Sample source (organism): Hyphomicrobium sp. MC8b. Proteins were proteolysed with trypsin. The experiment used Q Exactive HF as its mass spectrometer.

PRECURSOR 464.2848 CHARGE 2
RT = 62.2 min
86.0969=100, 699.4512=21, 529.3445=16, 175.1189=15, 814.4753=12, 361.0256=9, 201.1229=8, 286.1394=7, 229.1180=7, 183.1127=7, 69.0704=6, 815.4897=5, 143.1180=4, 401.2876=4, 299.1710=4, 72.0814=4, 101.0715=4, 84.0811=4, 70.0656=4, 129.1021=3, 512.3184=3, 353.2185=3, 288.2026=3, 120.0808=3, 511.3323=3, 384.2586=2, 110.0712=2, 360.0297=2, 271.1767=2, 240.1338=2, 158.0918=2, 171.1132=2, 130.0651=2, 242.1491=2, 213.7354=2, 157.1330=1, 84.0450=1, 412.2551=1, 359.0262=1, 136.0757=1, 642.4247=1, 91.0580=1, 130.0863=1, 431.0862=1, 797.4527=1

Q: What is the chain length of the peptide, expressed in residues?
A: The peptide is 8 residues long.

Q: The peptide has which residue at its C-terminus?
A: R = arginine.

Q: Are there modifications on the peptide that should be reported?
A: The answer is no.

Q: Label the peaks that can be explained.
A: 175.1189 [y1]; 288.2026 [y2]; 401.2876 [y3]; 529.3445 [y4]; 642.4247 [y5]; 699.4512 [y6]; 814.4753 [y7]; 229.1180 [b2]; 286.1394 [b3]; 158.0918 [y1-NH3]; 271.1767 [y2-NH3]; 384.2586 [y3-NH3]; 511.3323 [y4-H2O]; 512.3184 [y4-NH3]; 797.4527 [y7-NH3]; 201.1229 [a2]; 143.1180 [internal GI-CO]; 171.1132 [internal GI]; 242.1491 [internal IQ]; 299.1710 [internal GIQ]; 412.2551 [internal GIQL]; 84.0450 [Q-NH3 immonium]; 86.0969 [L/I immonium]; 101.0715 [Q immonium]

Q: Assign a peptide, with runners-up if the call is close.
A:
1) IDGIQLLR (99%)

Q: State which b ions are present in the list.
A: b2 and b3.